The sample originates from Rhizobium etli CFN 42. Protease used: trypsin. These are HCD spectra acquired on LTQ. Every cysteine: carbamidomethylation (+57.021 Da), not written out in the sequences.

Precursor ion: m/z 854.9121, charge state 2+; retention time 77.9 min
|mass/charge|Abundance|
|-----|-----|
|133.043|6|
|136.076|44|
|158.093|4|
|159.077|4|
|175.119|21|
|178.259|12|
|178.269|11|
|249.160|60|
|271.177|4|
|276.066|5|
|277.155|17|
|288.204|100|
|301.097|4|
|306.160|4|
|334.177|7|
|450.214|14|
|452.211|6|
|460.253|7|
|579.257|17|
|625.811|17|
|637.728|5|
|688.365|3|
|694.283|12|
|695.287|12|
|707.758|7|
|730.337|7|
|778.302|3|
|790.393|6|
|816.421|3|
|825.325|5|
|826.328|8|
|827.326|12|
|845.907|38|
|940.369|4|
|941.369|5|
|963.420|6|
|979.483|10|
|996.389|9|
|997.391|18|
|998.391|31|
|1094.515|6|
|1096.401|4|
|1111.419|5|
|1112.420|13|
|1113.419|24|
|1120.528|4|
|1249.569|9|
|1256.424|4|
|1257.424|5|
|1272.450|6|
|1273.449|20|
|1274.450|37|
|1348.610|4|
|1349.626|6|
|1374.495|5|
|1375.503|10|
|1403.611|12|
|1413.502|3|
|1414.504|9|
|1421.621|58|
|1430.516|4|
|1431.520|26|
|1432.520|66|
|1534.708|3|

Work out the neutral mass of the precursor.
Computed: 1707.810 Da. Method: (m/z − 1.00728) × 2.

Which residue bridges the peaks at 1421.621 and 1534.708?
Observed 113.087, residue mass 113.084, matched to leucine or isoleucine (L/I).

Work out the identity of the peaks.
  175.119 y(1) +R
  288.204 y(2) +L
  460.253 y(4) +GD
  688.365 y(6) +VE
  816.421 y(7) +Q
  979.483 y(8) +Y
  1094.515 y(9) +D
  625.811 y(10)^2 +R
  790.393 y(13)^2 +TID
  730.337 b(6)
  1120.528 b(9) +YQV
  1249.569 b(10) +E
  1421.621 b(12) +GD
  1534.708 b(13) +L
  158.093 y(1)-17
  271.177 y(2)-17
  1348.610 y(11)-17
  1403.611 b(12)-18
  845.907 precursor-18^2
  136.076 imm(Y)

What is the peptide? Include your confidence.
ETIDRDYQVEGDLR, probability 99%
Probable second peptide in the scan: YLGTCDGNMDEGSMR (2+), giving b(2) 277.155, y(2) 306.160, b(3) 334.177, y(4) 450.214, y(5) 579.257, y(6) 694.283, y(7) 825.325, y(9) 996.389, y(10) 1111.419